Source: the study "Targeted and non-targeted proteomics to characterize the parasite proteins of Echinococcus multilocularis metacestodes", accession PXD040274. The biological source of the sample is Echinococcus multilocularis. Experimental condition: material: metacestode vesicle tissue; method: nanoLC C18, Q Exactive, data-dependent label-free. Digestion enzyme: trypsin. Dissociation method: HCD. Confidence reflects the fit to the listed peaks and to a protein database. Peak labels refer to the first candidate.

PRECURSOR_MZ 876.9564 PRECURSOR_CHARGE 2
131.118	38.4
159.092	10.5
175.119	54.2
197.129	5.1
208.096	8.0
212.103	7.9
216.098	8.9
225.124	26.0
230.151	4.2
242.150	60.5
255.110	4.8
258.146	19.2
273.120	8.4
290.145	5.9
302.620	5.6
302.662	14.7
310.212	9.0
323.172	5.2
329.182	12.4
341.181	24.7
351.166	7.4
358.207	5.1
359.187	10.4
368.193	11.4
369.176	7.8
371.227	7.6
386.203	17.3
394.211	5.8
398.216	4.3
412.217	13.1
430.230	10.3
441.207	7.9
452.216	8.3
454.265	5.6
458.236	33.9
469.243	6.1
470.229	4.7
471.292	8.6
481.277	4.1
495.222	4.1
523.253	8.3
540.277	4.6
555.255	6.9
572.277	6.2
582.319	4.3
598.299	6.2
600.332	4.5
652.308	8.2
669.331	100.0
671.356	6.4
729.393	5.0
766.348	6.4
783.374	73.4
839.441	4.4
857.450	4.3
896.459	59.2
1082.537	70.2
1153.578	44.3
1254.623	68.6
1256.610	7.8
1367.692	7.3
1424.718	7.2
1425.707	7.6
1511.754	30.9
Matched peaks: 175.119: y(1) +R; 290.145: y(2) +D; 458.236: y(4) +PA; 572.277: y(5) +N; 669.331: y(6) +P; 783.374: y(7) +N; 896.459: y(8) +L; 1082.537: y(9) +W; 1153.578: y(10) +A; 1254.623: y(11) +T; 1367.692: y(12) +I; 1424.718: y(13) +G; 1511.754: y(14) +S; 242.150: b(2) +LQ; 329.182: b(3) +S; 386.203: b(4) +G; 600.332: b(6) +IT; 857.450: b(8) +AW; 273.120: y(2)-NH3; 441.207: y(4)-NH3; 555.255: y(5)-NH3; 652.308: y(6)-NH3; 766.348: y(7)-NH3; 225.124: b(2)-NH3; 368.193: b(4)-H2O; 369.176: b(4)-NH3; 481.277: b(5)-H2O; 582.319: b(6)-H2O; 839.441: b(8)-H2O; 358.207: a(4); 212.103: int. NP; 216.098: int. QS; 258.146: int. SGI; 495.222: int. PNPAD; 159.092: imm W
Putative peptide: LQSGITAWLNPNPADR
Assignment confidence: 0.99
Modified residues: none
Chemical formula: C77H121N23O24
Precursor mass error: +1.6 ppm
Explained intensity: 76%
Bonds covered: 13 of 15
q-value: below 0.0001
Neutral mass: 1751.898 Da
Order taken from the database: L1-Q2, P13-A14